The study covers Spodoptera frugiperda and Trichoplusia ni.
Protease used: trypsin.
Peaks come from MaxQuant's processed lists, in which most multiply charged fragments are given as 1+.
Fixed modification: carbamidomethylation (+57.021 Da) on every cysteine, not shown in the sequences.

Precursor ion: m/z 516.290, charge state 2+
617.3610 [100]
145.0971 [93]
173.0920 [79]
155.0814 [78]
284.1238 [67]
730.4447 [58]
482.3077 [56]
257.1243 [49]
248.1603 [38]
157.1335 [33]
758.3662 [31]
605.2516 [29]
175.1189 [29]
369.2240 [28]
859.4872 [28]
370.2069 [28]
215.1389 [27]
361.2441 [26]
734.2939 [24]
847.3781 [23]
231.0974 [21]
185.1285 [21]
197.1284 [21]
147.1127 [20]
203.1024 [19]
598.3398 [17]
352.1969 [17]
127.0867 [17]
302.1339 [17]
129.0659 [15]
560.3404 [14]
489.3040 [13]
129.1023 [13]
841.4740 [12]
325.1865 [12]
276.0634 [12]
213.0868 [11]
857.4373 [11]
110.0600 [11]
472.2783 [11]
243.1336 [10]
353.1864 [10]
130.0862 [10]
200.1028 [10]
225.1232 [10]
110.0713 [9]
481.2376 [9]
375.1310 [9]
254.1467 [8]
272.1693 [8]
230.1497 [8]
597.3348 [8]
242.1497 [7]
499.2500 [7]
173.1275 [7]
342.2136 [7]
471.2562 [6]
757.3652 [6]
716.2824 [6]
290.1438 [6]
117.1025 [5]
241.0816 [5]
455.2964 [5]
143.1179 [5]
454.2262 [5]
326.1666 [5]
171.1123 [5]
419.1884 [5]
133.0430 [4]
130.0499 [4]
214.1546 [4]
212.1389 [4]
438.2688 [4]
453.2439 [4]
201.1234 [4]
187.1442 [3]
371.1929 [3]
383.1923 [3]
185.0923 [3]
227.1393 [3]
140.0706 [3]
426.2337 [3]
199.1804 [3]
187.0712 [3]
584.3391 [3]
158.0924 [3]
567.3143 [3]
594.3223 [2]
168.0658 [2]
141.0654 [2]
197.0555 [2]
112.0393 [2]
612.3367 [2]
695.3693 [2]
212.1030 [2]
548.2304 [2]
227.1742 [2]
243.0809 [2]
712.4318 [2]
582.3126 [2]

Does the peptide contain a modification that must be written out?
No, nothing to report.

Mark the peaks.
* 129.0659 = internal GA
* 129.1023 = y1-H2O
* 130.0862 = y1-NH3
* 143.1179 = internal LG-CO
* 145.0971 = a2
* 147.1127 = y1
* 155.0814 = b2-H2O
* 171.1123 = internal LG
* 173.0920 = b2
* 187.1442 = internal IT-CO
* 197.1284 = internal IT-H2O
* 200.1028 = internal AQ
* 203.1024 = internal TE-CO
* 213.0868 = internal TE-H2O
* 214.1546 = internal QI-CO
* 215.1389 = internal IT
* 225.1232 = internal EL-H2O
* 230.1497 = y2-H2O
* 231.0974 = internal TE
* 242.1497 = internal QI
* 243.1336 = internal EL
* 248.1603 = y2
* 257.1243 = internal GAQ
* 284.1238 = b3-H2O
* 302.1339 = b3
* 361.2441 = y3
* 370.2069 = internal LGAQ
* 371.1929 = internal ELGA
* 454.2262 = b5-H2O
* 472.2783 = y4-NH3
* 489.3040 = y4
* 560.3404 = y5
* 617.3610 = y6
* 712.4318 = y7-H2O
* 730.4447 = y7
* 841.4740 = y8-H2O
* 859.4872 = y8

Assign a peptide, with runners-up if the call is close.
ATELGAQITK (0.99)

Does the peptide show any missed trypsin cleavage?
There are none.

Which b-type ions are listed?
b2 and b3.